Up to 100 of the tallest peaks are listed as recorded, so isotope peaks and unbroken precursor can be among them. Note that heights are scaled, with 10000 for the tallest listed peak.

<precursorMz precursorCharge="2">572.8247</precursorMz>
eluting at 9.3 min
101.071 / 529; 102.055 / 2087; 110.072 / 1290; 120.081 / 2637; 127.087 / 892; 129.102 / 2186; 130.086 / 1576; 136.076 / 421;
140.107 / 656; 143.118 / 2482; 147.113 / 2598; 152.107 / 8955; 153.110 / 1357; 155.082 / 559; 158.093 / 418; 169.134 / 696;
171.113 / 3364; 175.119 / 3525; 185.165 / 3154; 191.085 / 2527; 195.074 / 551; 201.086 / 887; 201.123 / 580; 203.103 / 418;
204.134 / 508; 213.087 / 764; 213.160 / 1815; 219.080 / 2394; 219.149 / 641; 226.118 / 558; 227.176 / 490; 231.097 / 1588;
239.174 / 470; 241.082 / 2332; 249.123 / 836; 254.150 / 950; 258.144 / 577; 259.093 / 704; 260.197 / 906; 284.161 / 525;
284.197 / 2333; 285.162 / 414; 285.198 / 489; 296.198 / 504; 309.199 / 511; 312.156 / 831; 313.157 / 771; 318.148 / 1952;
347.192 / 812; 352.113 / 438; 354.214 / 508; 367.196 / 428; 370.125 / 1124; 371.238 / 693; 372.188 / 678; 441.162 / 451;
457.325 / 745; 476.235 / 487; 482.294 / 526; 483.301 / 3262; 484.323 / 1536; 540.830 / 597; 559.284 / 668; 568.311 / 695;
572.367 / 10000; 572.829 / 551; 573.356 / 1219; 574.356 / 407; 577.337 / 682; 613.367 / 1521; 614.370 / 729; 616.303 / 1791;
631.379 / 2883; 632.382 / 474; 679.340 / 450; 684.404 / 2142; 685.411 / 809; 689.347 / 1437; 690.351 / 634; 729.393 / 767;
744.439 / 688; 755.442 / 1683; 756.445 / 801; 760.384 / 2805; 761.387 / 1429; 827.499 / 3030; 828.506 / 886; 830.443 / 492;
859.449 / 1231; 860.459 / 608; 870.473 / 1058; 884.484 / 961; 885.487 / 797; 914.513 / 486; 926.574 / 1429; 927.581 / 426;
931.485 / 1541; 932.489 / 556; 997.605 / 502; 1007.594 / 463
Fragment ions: 147.113 -> y1+ +K, 260.197 -> y2+ +I, 631.379 -> y6+, 827.499 -> y7+ +K[Crotonyl], 926.574 -> y8+ +V, 997.605 -> y9+ +A, 219.080 -> b2+ +M[Oxidation]A, 318.148 -> b3+ +V, 129.102 -> y1-H2O+, 130.086 -> y1-NH3+, 613.367 -> y6-H2O+, 155.082 -> b2-CH4SO+, 254.150 -> b3-CH4SO+, 191.085 -> a2+, 101.071 -> Imm-Q, 614.370 -> y6-H2O+ 13C, 632.382 -> y6+ 13C, 828.506 -> y7+ 13C, 927.581 -> y8+ 13C
Ranking: {"M[Oxidation]AVK[Crotonyl]GSQVIK": 0.99}
Formula: C50H89N13O15S; Monoisotopic mass: 1143.6322 Da; Cleavages seen: 6 of 9; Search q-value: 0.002; Species: Escherichia coli; Precursor neutral mass: 1143.635 Da; Residues the ladder does not order: G5-V8

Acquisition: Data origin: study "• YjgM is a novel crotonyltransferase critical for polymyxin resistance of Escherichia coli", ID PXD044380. Sample species: Escherichia coli. Whole-cell protein digested with trypsin; crotonyl-lysine peptides enriched with anti-crotonyl resin; nanoLC on a 15 cm C18 column with a 40 min gradient; NSI Q Exactive Plus MS/MS. Sample conditions: material: whole-cell protein; genotype: wild type; extract: crotonyl-lysine peptide enrichment. Proteolytic enzyme: trypsin. For these spectra the fragmentation method was HCD.